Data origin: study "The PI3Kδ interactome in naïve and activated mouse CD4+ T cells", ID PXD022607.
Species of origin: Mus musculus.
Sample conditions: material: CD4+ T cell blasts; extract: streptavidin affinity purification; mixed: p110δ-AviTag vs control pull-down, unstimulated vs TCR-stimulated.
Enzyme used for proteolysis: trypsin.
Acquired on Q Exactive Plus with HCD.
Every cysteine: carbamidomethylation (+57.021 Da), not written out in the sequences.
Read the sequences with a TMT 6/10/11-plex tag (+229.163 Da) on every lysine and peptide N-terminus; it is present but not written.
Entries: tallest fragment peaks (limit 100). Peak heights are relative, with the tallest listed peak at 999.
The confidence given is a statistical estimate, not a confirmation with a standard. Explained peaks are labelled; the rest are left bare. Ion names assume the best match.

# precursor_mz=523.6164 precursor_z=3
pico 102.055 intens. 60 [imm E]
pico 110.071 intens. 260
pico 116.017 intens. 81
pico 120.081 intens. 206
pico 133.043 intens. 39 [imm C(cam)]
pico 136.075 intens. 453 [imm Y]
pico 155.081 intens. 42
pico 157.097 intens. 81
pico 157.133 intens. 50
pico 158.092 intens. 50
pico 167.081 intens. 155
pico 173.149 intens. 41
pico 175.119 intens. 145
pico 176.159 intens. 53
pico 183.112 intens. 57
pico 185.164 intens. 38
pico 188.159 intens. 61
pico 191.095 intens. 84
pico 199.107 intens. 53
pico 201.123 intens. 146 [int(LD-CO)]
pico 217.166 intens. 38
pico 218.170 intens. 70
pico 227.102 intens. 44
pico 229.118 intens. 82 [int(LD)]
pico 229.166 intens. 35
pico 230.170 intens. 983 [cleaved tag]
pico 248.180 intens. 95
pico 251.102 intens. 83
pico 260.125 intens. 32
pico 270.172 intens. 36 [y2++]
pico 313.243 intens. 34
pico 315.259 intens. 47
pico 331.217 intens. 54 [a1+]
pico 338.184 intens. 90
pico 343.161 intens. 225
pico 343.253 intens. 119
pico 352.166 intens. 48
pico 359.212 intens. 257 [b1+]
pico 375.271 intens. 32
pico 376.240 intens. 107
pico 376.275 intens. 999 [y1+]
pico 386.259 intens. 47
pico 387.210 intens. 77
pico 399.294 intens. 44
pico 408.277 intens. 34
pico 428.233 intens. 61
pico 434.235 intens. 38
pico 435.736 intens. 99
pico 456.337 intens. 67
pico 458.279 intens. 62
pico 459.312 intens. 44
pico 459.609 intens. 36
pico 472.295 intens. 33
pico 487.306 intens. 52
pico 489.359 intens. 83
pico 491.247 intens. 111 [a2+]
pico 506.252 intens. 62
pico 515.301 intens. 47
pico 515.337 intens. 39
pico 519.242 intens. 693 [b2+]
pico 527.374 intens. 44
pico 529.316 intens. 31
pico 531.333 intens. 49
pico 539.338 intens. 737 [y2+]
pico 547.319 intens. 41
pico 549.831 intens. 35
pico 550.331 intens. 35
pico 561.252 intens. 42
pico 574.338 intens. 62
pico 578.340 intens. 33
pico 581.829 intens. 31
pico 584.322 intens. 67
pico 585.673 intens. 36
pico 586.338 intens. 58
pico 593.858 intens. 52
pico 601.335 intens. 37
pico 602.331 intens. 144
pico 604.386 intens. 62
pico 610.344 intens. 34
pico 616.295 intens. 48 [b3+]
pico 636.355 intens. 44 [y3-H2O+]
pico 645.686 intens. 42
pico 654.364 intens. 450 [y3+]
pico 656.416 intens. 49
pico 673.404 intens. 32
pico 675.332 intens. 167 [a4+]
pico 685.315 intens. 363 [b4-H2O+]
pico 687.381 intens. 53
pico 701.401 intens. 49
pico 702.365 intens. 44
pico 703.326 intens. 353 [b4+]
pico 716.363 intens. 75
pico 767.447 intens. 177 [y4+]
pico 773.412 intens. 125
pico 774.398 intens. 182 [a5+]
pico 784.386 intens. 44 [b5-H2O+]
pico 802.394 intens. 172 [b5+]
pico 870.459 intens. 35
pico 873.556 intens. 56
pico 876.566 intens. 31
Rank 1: ECPSVLDYK
Reliability: 0.99
Precursor error: -3.1 ppm; Bonds covered: 8 of 8; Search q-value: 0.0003; Protein match: Phosphoserine aminotransferase (Psat1, Q99K85); Precursor neutral mass: 1567.827 Da; Order not fixed by the main ion series: none